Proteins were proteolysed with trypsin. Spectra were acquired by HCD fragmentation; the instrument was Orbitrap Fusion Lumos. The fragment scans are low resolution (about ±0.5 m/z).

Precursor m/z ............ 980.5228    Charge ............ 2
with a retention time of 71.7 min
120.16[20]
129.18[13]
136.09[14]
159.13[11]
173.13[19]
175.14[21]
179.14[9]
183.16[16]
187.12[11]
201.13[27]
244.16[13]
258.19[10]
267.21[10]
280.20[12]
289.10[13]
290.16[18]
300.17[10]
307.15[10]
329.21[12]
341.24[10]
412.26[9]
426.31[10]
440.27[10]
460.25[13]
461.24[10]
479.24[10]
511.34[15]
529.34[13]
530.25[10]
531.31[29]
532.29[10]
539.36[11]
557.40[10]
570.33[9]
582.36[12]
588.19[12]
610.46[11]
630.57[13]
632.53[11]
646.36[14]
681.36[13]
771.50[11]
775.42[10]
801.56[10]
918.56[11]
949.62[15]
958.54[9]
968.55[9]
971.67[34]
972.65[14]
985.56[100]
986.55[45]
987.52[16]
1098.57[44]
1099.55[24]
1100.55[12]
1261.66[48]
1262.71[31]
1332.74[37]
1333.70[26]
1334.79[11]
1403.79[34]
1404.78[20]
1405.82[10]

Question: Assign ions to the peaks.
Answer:
175.14: y1+
290.16: y2+
531.31: y4+
646.36: y5+
775.42: y6+
985.56: y8+
1098.57: y9+
1261.66: y10+
1332.74: y11+
1403.79: y12+
201.13: b2+
300.17: b3+
557.40: b6+
968.55: y8-NH3+
183.16: b2-H2O+
426.31: b5-H2O+
539.36: b6-H2O+
610.46: b7-H2O+
681.36: b8-H2O+
173.13: a2+
529.34: a6+
971.67: parent-H2O++
136.09: imm Y
532.29: y4+ iso1
986.55: y8+ iso1
1099.55: y9+ iso1
1262.71: y10+ iso1
1333.70: y11+ iso1
1404.78: y12+ iso1

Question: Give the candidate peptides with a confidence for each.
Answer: TVVSGLAAYLPLEDLQDR 99%

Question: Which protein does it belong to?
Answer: Tyrosine--tRNA ligase (A0A913X7R6), residues 455 to 472.

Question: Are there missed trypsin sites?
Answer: Missed cleavages: none.

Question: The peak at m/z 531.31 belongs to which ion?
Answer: Ion y4+ is the peak at m/z 531.31: the last 4 residues (LQDR), charge 1+.

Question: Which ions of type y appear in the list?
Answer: y1, y2, y4, y5, y6, y8, y9, y10, y11 and y12.